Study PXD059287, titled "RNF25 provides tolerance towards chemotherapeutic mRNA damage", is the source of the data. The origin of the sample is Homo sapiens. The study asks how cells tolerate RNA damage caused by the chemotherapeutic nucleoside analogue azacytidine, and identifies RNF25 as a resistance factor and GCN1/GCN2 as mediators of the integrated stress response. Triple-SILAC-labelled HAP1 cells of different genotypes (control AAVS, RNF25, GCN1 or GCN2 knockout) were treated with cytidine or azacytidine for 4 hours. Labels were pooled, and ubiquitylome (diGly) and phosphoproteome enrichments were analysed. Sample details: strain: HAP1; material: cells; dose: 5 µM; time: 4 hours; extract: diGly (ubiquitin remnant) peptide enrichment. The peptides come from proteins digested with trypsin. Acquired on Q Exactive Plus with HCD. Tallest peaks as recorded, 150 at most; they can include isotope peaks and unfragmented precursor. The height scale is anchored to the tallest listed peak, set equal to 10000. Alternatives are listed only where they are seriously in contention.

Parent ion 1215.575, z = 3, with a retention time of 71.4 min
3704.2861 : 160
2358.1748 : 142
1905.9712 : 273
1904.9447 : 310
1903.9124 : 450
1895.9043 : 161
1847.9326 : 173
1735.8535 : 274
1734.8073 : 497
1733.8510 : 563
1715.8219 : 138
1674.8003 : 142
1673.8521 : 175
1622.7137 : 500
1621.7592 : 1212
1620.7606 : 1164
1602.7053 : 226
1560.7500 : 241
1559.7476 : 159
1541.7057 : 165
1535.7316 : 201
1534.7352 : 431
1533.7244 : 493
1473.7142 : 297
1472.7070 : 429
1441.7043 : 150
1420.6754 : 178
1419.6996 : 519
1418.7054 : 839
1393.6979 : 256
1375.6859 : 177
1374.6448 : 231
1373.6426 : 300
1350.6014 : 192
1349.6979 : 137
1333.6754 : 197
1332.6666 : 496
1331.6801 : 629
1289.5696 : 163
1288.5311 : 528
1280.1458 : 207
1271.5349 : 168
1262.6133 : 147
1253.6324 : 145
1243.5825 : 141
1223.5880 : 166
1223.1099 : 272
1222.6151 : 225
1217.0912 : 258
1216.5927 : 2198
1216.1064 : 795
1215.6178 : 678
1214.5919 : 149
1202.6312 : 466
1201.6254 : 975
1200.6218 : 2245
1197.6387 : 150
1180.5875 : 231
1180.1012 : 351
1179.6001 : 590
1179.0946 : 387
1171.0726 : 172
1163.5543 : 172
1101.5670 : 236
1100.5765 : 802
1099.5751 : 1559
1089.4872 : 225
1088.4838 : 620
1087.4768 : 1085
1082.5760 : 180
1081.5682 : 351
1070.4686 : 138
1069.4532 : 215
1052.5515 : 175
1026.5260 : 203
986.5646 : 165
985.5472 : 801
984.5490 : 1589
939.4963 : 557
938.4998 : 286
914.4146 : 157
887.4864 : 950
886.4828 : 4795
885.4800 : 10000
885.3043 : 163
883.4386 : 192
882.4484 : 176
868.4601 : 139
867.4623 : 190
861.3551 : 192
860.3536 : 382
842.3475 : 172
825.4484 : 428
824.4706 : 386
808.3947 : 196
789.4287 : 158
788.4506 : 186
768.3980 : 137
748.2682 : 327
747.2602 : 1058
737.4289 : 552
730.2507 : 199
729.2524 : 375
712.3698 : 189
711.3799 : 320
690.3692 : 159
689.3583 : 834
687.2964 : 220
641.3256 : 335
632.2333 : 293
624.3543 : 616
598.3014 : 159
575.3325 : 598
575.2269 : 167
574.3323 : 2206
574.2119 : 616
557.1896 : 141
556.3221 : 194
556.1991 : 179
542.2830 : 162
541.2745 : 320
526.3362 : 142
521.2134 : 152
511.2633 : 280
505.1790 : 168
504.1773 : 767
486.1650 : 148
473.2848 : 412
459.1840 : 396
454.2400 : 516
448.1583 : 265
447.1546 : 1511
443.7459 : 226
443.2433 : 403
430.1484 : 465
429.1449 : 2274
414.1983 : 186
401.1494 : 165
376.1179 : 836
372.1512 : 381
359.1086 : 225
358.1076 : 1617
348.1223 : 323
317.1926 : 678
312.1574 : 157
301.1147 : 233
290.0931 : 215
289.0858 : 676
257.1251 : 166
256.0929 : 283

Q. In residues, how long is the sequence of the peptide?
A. Residues: 34.

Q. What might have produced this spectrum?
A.
  [Acetyl]-MDSAGQDINLNSPNK[GG]GLLSDSMTDVPVDTGVAAR (99%)

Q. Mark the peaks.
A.
| m/z | ion |
|---|---|
| 257.1251 | internal-AGQ |
| 289.0858 | b(2) |
| 301.1147 | internal-GQD |
| 312.1574 | internal-DVP |
| 317.1926 | y(3) |
| 348.1223 | a(3) |
| 358.1076 | b(3)-H2O |
| 359.1086 | b(3)-H2O+i |
| 372.1512 | internal-AGQD |
| 376.1179 | b(3) |
| 414.1983 | internal-GQDI |
| 429.1449 | b(4)-H2O |
| 430.1484 | b(4)-H2O+i |
| 443.2433 | y(9)²⁺ |
| 443.7459 | y(9)²⁺+i |
| 447.1546 | b(4) |
| 448.1583 | b(4)+i |
| 454.2400 | internal-PNK[GG] |
| 473.2848 | y(5) |
| 486.1650 | b(5)-H2O |
| 504.1773 | b(5) |
| 505.1790 | b(5)+i |
| 511.2633 | internal-PNK[GG]G |
| 526.3362 | internal-K[GG]GLL |
| 541.2745 | internal-SPNK[GG] |
| 542.2830 | internal-SPNK[GG]+i |
| 556.3221 | y(6)-H2O |
| 574.3323 | y(6) |
| 575.3325 | y(6)+i |
| 632.2333 | b(6) |
| 689.3583 | y(7) |
| 729.2524 | b(7)-H2O |
| 730.2507 | b(7)-H2O+i |
| 737.4289 | internal-PNK[GG]GLL |
| 747.2602 | b(7) |
| 748.2682 | b(7)+i |
| 860.3536 | b(8) |
| 861.3551 | b(8)+i |
| 867.4623 | y(9)-H2O |
| 868.4601 | y(9)-H2O+i |
| 885.4800 | y(9) |
| 886.4828 | y(9)+i |
| 887.4864 | y(9)+2i |
| 984.5490 | y(10) |
| 985.5472 | y(10)+i |
| 1069.4532 | b(10)-H2O |
| 1081.5682 | y(11)-H2O |
| 1082.5760 | y(11)-H2O+i |
| 1087.4768 | b(10) |
| 1088.4838 | b(10)+i |
| 1089.4872 | b(10)+2i |
| 1099.5751 | y(11) |
| 1100.5765 | y(11)+i |
| 1179.0946 | y(22)²⁺ |
| 1179.6001 | y(22)²⁺+i |
| 1180.1012 | y(22)²⁺+2i |
| 1200.6218 | y(12) |
| 1201.6254 | y(12)+i |
| 1202.6312 | y(12)+2i |
| 1222.6151 | y(23)²⁺ |
| 1223.1099 | y(23)²⁺+i |
| 1271.5349 | b(12)-NH3 |
| 1331.6801 | y(13) |
| 1418.7054 | y(14) |
| 1419.6996 | y(14)+i |
| 1533.7244 | y(15) |
| 1534.7352 | y(15)+i |
| 1535.7316 | y(15)+2i |
| 1620.7606 | y(16) |
| 1621.7592 | y(16)+i |
| 1715.8219 | y(17)-H2O |
| 1733.8510 | y(17) |